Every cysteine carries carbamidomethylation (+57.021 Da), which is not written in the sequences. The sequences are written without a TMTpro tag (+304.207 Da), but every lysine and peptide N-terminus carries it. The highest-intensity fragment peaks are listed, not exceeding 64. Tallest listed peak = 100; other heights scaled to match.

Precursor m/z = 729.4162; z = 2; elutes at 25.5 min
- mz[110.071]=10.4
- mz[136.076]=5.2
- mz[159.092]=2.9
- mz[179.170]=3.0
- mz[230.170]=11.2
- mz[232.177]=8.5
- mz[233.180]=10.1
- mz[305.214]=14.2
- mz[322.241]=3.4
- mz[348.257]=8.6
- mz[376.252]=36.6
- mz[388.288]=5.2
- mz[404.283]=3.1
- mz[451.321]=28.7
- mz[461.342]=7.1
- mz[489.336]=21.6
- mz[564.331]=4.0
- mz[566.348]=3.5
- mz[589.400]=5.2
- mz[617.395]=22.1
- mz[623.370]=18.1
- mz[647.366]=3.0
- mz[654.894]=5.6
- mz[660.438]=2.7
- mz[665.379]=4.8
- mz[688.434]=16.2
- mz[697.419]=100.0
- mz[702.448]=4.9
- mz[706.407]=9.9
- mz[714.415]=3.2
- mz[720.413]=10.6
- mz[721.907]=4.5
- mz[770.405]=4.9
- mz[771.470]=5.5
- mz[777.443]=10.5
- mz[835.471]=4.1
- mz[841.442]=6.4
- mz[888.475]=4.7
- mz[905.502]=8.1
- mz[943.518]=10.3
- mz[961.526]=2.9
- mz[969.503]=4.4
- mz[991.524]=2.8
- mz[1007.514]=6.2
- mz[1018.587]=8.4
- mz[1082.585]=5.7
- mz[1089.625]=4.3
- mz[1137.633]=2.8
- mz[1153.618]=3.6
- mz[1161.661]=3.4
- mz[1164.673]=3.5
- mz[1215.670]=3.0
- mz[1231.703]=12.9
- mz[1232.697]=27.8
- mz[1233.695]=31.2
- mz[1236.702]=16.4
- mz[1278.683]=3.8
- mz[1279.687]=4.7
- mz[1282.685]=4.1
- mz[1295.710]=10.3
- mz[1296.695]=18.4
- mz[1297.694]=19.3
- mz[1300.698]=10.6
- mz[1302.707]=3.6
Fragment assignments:
- y1, 451.321
- y2, 566.348
- y3, 623.370
- y4, 770.405
- y5, 841.442
- y6, 969.503
- y7, 1082.585
- b1, 376.252
- b2, 489.336
- b3, 617.395
- b4, 688.434
- b5, 835.471
- b7, 1007.514
- y4-CH4SO, 706.407
- y5-CH4SO, 777.443
- y6-CH4SO, 905.502
- y7-CH4SO, 1018.587
- b5-CH4SO, 771.470
- b7-CH4SO, 943.518
- a1, 348.257
- a2, 461.342
- a3, 589.400
- a4, 660.438
- prec-CH4SO++, 697.419
- prec-H2O++, 720.413
- tag ion, 305.214
Best candidate: AIQAM[Oxidation]GDK [high]
Calculated monoisotopic mass: 1456.8205 Da; Share of listed intensity explained: 57%; Cleavages seen: 7 of 7; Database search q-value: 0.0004; Source protein: Propionyl-CoA carboxylase alpha chain, mitochondrial (Pcca, Q91ZA3); Species: Mus musculus; Measured neutral mass: 1456.818 Da; Cleavage: one end was not made by the enzyme

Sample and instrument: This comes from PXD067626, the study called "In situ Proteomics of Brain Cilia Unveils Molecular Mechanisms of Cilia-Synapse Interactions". Sample from Mus musculus. Enzyme used for proteolysis: trypsin. MS2 fragmentation method: HCD.